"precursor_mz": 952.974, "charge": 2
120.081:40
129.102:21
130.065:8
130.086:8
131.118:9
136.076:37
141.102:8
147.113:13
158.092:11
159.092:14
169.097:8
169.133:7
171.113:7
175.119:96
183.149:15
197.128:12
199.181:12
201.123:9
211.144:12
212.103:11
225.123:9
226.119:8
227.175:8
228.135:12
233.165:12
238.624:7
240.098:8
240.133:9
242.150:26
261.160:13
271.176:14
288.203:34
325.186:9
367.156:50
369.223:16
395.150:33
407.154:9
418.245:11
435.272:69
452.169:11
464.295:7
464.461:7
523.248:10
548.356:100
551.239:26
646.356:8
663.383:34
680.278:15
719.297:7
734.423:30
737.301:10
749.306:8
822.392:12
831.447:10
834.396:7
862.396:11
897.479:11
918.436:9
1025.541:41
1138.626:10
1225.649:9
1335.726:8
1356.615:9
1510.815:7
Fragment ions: y1 = 175.119, y2 = 288.203, y3 = 435.272, y4 = 548.356, y5 = 663.383, y6 = 734.423, y7 = 897.479, y9 = 1025.541, y10 = 1138.626, y11 = 1225.649, b2 = 242.150, b3 = 395.150, b4 = 452.169, b5 = 551.239, b6 = 680.278, y1-NH3 = 158.092, y2-NH3 = 271.176, y3-NH3 = 418.245, y5-NH3 = 646.356, b2-NH3 = 225.123, b7-H2O = 749.306, b8-H2O = 862.396, a3 = 367.156, a5 = 523.248, int. SL = 201.123, int. IF-CO = 233.165, int. IF = 261.160, int. GYAD = 407.154, Imm-F = 120.081, Imm-Y = 136.076
Candidate: IQEGVESLAGYADIFLR + an aluminium ion in place of three protons (+23.958 Da) (site open), probability 90%
Source protein: Propionyl-CoA carboxylase beta chain, mitochondrial (PCCB, P05166)
Protein positions: 166-182
Taxon: Homo sapiens

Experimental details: The sample was obtained from Homo sapiens. Experimental condition: strain: HEK293T; material: cells; genotype: overexpression of SFB-tagged ASF1B; treatment: bait: SFB-ASF1B; extract: tandem affinity purification. Digestion protease: trypsin. Which instrument and fragmentation? Q Exactive HF and HCD.